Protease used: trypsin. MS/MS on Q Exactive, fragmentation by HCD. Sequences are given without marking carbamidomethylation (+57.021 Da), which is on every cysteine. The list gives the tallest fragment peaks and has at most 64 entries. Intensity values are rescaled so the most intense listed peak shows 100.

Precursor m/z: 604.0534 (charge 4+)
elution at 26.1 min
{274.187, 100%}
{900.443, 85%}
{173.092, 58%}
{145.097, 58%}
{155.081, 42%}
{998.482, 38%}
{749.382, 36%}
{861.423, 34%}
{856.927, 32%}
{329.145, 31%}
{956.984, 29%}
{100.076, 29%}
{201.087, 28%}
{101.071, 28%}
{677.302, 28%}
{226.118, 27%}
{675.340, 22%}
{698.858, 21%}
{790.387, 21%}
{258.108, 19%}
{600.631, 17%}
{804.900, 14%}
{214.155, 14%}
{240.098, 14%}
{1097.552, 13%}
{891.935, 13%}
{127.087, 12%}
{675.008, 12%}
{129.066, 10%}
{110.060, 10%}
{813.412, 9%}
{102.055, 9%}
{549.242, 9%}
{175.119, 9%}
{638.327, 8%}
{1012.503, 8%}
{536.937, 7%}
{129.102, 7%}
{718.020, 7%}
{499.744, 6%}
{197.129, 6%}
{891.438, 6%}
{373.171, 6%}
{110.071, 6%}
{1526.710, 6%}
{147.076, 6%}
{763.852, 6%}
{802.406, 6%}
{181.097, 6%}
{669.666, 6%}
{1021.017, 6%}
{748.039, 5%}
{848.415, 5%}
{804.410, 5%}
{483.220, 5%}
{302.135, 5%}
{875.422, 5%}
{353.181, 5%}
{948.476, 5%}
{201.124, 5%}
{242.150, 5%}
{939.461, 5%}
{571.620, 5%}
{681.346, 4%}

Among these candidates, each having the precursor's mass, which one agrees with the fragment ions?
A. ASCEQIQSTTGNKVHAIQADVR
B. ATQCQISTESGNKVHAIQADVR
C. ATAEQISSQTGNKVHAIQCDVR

ATAEQISSQTGNKVHAIQCDVR, option C. Ion types: b and y; matched: 2 for A, 3 for B and 21 for C.

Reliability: 0.99
Fragment ions: Q immonium at 101.071; E immonium at 102.055; H immonium at 110.071; a2 at 145.097; b2-H2O at 155.081; b2 at 173.092; y1 at 175.119; AE internal at 201.087; IS internal at 201.124; QI-CO internal at 214.155; b3-H2O at 226.118; EQ-H2O internal at 240.098; QI internal at 242.150; EQ internal at 258.108; y2 at 274.187; TAE internal at 302.135; AEQ internal at 329.145; b4 at 373.171; b5-H2O at 483.220; y8 2+ at 499.744; y4 at 549.242; y15 3+ at 571.620; y16 3+ at 600.631; y17 3+ at 638.327; y5 at 677.302; y12 2+ at 698.858; y13 2+ at 749.382; y6 at 790.387; y14-H2O 2+ at 804.410; y14-NH3 2+ at 804.900; y14 2+ at 813.412; y15-NH3 2+ at 848.415; y15 2+ at 856.927; y7 at 861.423; y16-H2O 2+ at 891.438; y16-NH3 2+ at 891.935; y16 2+ at 900.443; y17-NH3 2+ at 948.476; y17 2+ at 956.984; y8 at 998.482; y18-NH3 2+ at 1012.503; y18 2+ at 1021.017; y9 at 1097.552